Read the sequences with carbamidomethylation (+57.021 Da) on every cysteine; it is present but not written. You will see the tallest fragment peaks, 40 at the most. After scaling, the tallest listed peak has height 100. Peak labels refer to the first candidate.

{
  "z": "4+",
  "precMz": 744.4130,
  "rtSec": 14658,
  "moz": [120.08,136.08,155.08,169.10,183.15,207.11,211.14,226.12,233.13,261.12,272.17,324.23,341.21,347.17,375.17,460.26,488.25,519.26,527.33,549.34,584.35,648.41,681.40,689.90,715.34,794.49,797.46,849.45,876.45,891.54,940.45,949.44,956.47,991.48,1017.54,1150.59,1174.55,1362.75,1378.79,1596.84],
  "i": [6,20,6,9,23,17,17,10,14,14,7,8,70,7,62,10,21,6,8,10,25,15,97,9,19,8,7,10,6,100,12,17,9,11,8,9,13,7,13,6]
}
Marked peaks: imm(Y) at 136.08 | int. GP at 155.08 | int. PA at 169.10 | int. PL-CO at 183.15 | a2+ at 207.11 | int. PL at 211.14 | int. GAP at 226.12 | int. YP-CO at 233.13 | int. YP at 261.12 | y2+ at 272.17 | int. PLI at 324.23 | y7++ at 341.21 | int. PYN at 375.17 | int. PYNL at 488.25 | y5+ at 527.33 | int. PAGPLI at 549.34 | y6+ at 584.35 | y7+ at 681.40 | y13++ at 689.90 | y8+ at 794.49 | y9+ at 891.54 | b10+ at 949.44 | b13+ at 1174.55 | y13+ at 1378.79 | b17+ at 1596.84
Match: AYPATGPYGAPAGPLIVPYNLPLPGGVVPR (strong)
Modified residues: none
Calculated monoisotopic mass: 2973.6116 Da
Matched intensity: 81%
Neutral mass: 2973.623 Da

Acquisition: Organism: Homo sapiens. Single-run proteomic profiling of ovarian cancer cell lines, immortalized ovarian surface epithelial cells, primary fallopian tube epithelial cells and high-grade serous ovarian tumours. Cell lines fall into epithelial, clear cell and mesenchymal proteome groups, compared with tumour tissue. Sample conditions: material: cell line; strain: OVISE. Fragmentation = HCD.